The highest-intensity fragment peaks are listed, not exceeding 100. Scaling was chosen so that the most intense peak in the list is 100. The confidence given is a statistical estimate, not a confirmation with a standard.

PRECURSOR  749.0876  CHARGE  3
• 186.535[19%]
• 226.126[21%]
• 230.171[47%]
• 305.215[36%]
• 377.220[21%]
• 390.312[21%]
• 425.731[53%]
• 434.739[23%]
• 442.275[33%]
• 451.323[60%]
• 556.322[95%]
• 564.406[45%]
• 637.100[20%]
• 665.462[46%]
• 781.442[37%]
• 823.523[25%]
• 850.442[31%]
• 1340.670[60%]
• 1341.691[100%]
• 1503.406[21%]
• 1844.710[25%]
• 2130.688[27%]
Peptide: [TMTpro]-HNPQSPLQESSATLK[TMTpro] [confident]
Precursor mass error: +2.2 ppm
Matched intensity: 56%
Bonds covered: 8 of 14
Protein match: Protein deacetylase HDAC6 (Hdac6, Q9Z2V5)
Protein's organism: Mus musculus
Precursor neutral mass: 2244.241 Da
Order not fixed by the main ion series: P3-Q4, P6-S10, S11-A12
Interpreted peaks: {"whole tag": 305.22, "b5-H2O^2": 425.73, "b5^2": 434.74, "b1": 442.28, "y1": 451.32, "b2": 556.32, "y2": 564.41, "y3": 665.46, "b4": 781.44, "y5": 823.52, "b5-H2O": 850.44}

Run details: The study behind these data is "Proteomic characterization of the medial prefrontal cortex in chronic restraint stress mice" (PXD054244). The material is from Mus musculus. Conditions of this sample: material: medial prefrontal cortex. Protease: trypsin. The experiment used Orbitrap Fusion Lumos as its mass spectrometer.